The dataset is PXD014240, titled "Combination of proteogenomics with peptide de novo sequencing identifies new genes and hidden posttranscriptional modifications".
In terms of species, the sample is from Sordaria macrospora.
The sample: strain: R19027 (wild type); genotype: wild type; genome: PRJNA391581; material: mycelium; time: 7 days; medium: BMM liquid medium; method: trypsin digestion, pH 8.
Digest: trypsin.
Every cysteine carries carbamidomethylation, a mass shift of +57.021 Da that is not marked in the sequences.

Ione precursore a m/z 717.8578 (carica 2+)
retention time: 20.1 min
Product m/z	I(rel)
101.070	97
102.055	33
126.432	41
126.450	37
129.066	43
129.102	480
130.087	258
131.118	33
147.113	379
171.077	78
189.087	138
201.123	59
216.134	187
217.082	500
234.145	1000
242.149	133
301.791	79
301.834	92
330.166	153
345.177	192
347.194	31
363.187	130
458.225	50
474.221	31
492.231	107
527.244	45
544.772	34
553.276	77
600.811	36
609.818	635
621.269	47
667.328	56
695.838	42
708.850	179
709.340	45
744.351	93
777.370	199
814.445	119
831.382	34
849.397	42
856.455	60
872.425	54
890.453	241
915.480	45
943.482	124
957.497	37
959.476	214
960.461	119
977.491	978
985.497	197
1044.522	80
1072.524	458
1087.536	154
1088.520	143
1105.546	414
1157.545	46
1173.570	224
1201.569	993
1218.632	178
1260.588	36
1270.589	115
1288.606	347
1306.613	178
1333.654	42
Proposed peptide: TDLQSLREEESK
Match probability: 0.99
Mods: none; Calculated mass: 1433.6998 Da; Share of listed intensity explained: 88%; Bonds covered: 11 of 11; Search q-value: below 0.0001; Neutral mass: 1433.701 Da; Order not shown by the fragments: none
Peak labels: 147.113 (y(1)) | 234.145 (y(2)) | 363.187 (y(3)) | 492.231 (y(4)) | 621.269 (y(5)) | 777.370 (y(6)) | 890.453 (y(7)) | 977.491 (y(8)) | 1105.546 (y(9)) | 553.276 (y(9)++) | 1218.632 (y(10)) | 609.818 (y(10)++) | 1333.654 (y(11)) | 667.328 (y(11)++) | 217.082 (b(2)) | 330.166 (b(3)) | 458.225 (b(4)) | 814.445 (b(7)) | 943.482 (b(8)) | 1072.524 (b(9)) | 1201.569 (b(10)) | 1288.606 (b(11)) | 129.102 (y(1)-H2O) | 130.087 (y(1)-NH3) | 216.134 (y(2)-H2O) | 345.177 (y(3)-H2O) | 474.221 (y(4)-H2O) | 959.476 (y(8)-H2O) | 960.461 (y(8)-NH3) | 1087.536 (y(9)-H2O) | 1088.520 (y(9)-NH3) | 600.811 (y(10)-H2O++) | 527.244 (b(5)-H2O) | 1270.589 (b(11)-H2O) | 189.087 (a(2)) | 1173.570 (a(10)) | 708.850 (prec-H2O++) | 709.340 (prec-NH3++) | 201.123 (internal SL) | 242.149 (internal LQ) | 101.070 (immonium Q) | 102.055 (immonium E)